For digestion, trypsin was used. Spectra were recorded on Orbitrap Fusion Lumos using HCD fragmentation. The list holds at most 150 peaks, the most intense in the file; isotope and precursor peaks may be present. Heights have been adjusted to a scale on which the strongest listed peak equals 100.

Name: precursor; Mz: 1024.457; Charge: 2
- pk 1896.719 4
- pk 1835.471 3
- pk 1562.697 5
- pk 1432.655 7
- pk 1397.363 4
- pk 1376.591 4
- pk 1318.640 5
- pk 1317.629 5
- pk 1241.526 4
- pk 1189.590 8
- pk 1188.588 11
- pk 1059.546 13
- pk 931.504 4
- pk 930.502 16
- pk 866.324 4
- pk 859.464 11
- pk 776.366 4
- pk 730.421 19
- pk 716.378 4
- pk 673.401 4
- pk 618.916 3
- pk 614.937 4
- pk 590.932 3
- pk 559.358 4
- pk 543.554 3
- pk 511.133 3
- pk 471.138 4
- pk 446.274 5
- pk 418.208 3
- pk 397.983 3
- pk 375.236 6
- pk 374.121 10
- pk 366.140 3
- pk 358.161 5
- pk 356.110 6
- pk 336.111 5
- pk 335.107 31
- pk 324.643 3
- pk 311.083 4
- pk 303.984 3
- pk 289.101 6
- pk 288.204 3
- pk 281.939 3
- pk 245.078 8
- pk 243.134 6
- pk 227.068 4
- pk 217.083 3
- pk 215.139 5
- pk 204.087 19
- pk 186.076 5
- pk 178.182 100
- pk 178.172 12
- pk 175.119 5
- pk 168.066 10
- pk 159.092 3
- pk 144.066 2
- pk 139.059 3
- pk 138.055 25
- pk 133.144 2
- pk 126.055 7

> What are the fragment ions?
175.119: y1 +R | 288.204: y2 +L | 375.236: y3 +S | 446.274: y4 +A | 559.358: y5 +L | 673.401: y7 +GG | 730.421: y8 +G | 859.464: y9 +E | 930.502: y10 +A | 1059.546: y11 +E | 1188.588: y12 +E | 1317.629: y13 +E | 1432.655: y14 +D | 243.134: b2 +LE | 358.161: b3 +D | 215.139: a2 | 356.110: internal EDE-H2O | 374.121: internal EDE | 931.504: y10+i | 1189.590: y12+i | 1318.640: y13+i

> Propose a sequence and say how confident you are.
#1 LEDEEDEEEAEGGGLASLR	99%

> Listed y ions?
y1, y2, y3, y4, y5, y7, y8, y9, y10, y11, y12, y13 and y14.

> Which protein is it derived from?
Probable G-protein coupled receptor 162 (GPR162, Q16538, Homo sapiens), residues 462 to 480; number of other genes with the same peptide: 1.